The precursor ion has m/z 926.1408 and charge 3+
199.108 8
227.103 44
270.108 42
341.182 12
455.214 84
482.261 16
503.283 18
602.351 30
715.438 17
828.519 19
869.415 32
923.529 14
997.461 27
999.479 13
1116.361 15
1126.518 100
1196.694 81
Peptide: ILFHGEGDQEPELDPGDVIIVLDQK
Match probability: 0.90
Modified residues: none; Formula: C124H194N30O42; Monoisotopic mass: 2775.3967 Da; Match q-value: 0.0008; From protein: DnaJ homolog subfamily A member 4 (Dnaja4, Q9JMC3); Residues: 223-247; Neutral mass: 2775.401 Da
Ion assignments: 503.283: y4, 602.351: y5, 715.438: y6, 828.519: y7, 1196.694: y11, 869.415: b8, 1126.518: b10, 199.108: internal EP-CO, 227.103: internal EP, 270.108: internal DPG, 455.214: internal PELD, 482.261: internal PGDVI

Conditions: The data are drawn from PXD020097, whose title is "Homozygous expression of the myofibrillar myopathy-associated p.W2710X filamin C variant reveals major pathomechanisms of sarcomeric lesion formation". Sample origin: Mus musculus. Recorded for this sample: material: soleus muscle fiber sarcoplasm, laser-microdissected; extract: tryptic digest. Cleaved with trypsin. Tandem mass spectra were obtained on Q Exactive.